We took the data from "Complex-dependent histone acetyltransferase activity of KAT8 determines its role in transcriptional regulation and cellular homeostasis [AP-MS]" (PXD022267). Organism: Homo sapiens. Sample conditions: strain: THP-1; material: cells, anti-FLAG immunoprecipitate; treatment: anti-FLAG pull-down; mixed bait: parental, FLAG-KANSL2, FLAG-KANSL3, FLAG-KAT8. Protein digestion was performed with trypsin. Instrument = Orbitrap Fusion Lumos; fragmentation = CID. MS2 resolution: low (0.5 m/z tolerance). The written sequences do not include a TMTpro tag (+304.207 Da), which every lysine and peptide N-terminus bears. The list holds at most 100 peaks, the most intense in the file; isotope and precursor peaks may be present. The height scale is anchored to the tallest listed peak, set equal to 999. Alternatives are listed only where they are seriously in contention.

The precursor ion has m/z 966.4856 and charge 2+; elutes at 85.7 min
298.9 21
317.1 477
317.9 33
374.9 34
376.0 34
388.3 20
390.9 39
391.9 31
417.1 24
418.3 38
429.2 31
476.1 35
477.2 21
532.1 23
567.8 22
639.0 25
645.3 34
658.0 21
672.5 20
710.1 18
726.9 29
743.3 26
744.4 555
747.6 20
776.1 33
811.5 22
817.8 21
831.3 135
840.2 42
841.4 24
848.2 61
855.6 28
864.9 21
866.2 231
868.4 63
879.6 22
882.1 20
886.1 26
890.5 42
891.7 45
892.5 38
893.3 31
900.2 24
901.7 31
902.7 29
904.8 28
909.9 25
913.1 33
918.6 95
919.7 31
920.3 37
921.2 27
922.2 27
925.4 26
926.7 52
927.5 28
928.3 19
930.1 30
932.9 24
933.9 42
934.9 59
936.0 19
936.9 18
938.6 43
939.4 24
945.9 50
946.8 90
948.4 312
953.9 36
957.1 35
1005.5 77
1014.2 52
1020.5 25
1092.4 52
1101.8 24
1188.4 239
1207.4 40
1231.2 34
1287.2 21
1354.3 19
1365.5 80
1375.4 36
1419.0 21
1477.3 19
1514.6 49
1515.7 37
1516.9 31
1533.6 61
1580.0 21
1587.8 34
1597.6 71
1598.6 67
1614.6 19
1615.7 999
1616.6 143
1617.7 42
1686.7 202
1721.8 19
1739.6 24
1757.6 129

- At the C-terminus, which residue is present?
  It is arginine (R).

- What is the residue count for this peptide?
  Residues: 16.

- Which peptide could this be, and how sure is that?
  LNLVSSSSDGTC(triox)VAAR, probable

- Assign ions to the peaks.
  317.1 y3 | 418.3 b1 | 645.3 b3 | 744.4 b4 | 831.3 b5 | 840.2 y8 | 841.4 y8 iso1 | 890.5 a6 | 918.6 b6 | 919.7 b6 iso1 | 1005.5 b7 | 1092.4 b8 | 1188.4 y12 | 1365.5 b11 | 1514.6 y15 | 1515.7 y15 iso1 | 1597.6 b13-18 | 1615.7 b13 | 1616.6 b13 iso1 | 1686.7 b14 | 1757.6 b15

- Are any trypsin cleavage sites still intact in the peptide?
  No.

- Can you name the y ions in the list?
  y3, y8, y12 and y15.

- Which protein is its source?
  KAT8 regulatory NSL complex subunit 1 (KANSL1, Q7Z3B3), residues 577 to 592.

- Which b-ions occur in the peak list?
  b1, b3, b4, b5, b6, b7, b8, b11, b13, b14 and b15.